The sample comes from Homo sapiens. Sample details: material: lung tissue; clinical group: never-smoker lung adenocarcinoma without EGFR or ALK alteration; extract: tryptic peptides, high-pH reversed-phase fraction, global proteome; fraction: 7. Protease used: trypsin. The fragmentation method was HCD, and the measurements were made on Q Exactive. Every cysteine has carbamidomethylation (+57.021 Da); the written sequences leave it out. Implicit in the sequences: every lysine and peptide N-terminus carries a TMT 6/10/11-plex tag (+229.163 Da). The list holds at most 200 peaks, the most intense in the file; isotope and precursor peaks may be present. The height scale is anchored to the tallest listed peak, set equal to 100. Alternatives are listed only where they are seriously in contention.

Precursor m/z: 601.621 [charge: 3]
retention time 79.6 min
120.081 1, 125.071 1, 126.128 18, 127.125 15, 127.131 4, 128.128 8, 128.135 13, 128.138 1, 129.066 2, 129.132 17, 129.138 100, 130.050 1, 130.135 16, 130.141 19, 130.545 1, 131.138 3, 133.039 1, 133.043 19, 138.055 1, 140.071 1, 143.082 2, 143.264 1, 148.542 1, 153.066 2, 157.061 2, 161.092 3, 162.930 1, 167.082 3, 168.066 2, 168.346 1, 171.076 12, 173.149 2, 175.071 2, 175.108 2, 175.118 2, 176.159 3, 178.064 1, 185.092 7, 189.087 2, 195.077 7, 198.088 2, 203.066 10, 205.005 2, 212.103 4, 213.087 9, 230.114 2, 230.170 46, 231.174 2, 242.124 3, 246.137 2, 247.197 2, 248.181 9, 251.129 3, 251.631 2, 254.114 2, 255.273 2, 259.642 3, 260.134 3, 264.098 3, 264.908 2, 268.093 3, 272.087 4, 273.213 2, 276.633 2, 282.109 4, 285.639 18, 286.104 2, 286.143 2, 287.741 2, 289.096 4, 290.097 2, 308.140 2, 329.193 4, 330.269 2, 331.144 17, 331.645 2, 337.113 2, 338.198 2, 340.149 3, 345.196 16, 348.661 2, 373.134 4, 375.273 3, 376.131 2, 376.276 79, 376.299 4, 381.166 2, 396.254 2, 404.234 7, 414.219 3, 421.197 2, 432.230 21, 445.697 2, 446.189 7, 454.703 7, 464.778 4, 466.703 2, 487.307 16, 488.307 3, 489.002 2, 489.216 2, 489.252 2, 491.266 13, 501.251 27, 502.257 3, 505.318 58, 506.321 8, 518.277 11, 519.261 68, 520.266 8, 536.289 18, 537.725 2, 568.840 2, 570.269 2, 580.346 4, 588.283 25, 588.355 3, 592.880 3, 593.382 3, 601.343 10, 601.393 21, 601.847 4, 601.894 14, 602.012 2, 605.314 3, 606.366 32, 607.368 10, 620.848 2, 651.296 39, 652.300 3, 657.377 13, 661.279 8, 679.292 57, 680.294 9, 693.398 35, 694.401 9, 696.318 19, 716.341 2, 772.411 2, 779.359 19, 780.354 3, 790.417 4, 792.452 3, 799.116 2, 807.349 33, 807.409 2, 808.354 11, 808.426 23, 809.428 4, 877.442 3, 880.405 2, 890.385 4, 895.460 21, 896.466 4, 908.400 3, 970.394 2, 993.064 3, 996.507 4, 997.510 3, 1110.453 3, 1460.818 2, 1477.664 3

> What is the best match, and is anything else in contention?
DSSCQTSDSTEK [0.99]

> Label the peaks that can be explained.
129.138 reporter ion
376.276 y1
519.261 b3
505.318 y2
679.292 b4
230.170 whole tag
651.296 a4
693.398 y4
807.349 b5
606.366 y3
501.251 b3-H2O
808.426 y5
895.460 y6
432.230 b2
130.141 reporter ion
133.043 C(cam) immonium
779.359 a5
126.128 reporter ion
129.132 reporter ion
345.196 b1
130.135 reporter ion
487.307 y2-H2O
127.125 reporter ion
128.135 reporter ion
491.266 a3
171.076 int. TS-H2O
808.354 b5 M+1
607.368 y3 M+1
203.066 int. SD
680.294 b4 M+1
694.401 y4 M+1
128.128 reporter ion
520.266 b3 M+1
506.321 y2 M+1
661.279 b4-H2O
404.234 a2
890.385 b6-H2O
996.507 y7
212.103 int. QT-H2O
790.417 y5-H2O
272.087 int. SDS-H2O
289.096 int. CQ
809.428 y5 M+1
896.466 y6 M+1
127.131 reporter ion
908.400 b6
588.355 y3-H2O
652.300 a4 M+1
131.138 reporter ion
1110.453 b8
488.307 y2-H2O M+1
502.257 b3-H2O M+1
414.219 b2-H2O
161.092 int. TS-CO
997.510 y7 M+1
877.442 y6-H2O
231.174 whole tag M+1
189.087 int. TS
880.405 a6
290.097 int. SDS
338.198 y4-H2O^2
157.061 int. SS-H2O
376.131 int. SCQ
175.071 int. SS
230.114 int. QT
128.138 reporter ion